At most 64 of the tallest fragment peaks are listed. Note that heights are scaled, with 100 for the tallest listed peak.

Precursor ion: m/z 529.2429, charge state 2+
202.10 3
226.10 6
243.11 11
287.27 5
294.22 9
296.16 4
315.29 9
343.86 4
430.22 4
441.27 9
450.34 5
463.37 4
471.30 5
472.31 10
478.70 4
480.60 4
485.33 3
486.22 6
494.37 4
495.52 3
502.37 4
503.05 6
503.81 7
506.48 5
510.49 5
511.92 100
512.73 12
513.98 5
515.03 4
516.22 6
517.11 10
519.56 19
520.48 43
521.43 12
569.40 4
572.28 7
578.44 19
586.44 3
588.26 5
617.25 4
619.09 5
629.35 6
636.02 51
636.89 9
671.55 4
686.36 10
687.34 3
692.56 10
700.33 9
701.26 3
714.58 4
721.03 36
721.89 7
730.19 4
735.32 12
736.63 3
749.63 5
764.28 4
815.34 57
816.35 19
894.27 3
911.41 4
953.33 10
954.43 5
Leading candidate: NQDQMFFK (firm, 99%)
Monoisotopic mass: 1056.4699 Da
Intensity explained: 30%
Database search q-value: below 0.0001
Observed mass: 1056.471 Da
Stretches of unproven order: none
Identified fragments: 226.10 -> b2-NH3 | 243.11 -> b2 | 294.22 -> y2 | 441.27 -> y3 | 472.31 -> y7²⁺ | 486.22 -> b4 | 520.48 -> p-H2O²⁺ | 572.28 -> y4 | 617.25 -> b5 | 700.33 -> y5 | 701.26 -> y5 iso1 | 764.28 -> b6 | 815.34 -> y6 | 816.35 -> y6 iso1 | 894.27 -> b7-NH3 | 911.41 -> b7

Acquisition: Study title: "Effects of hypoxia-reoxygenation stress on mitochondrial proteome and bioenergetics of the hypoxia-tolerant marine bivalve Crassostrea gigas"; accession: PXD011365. organism=Magallana gigas. Recorded for this sample: material: gill mitochondria; extract: phosphoprotein-enriched mitochondrial proteins. Cleaved with trypsin. Low-resolution MS/MS; allow 0.5 m/z on fragment masses.